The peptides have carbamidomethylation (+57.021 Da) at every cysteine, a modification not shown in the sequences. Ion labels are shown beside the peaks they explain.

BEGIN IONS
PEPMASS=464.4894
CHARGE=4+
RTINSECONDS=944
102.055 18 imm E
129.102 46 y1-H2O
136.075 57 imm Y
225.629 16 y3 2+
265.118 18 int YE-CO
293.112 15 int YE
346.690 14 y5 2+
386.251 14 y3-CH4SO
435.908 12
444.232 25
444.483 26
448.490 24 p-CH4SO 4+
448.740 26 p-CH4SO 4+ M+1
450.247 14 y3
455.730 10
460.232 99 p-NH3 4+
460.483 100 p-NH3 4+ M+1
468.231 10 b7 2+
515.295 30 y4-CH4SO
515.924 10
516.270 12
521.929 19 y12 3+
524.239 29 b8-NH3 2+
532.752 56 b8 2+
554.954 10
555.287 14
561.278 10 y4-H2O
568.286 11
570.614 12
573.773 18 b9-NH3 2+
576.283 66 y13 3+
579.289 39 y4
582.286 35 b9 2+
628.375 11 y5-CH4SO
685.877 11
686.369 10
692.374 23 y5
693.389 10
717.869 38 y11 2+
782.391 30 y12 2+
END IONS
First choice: KYEETRQEVLEM(+15.99)RK
Posterior probability: 0.99
Could also be: none found
Modified residues: oxidation on M12
Calculated monoisotopic mass: 1853.9305 Da
Precursor error: -1.1 ppm
Explained intensity: 83%
Organism: Homo sapiens
Measured neutral mass: 1853.928 Da

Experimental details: Species: Homo sapiens. The digesting enzyme was trypsin. The method of fragmentation was HCD.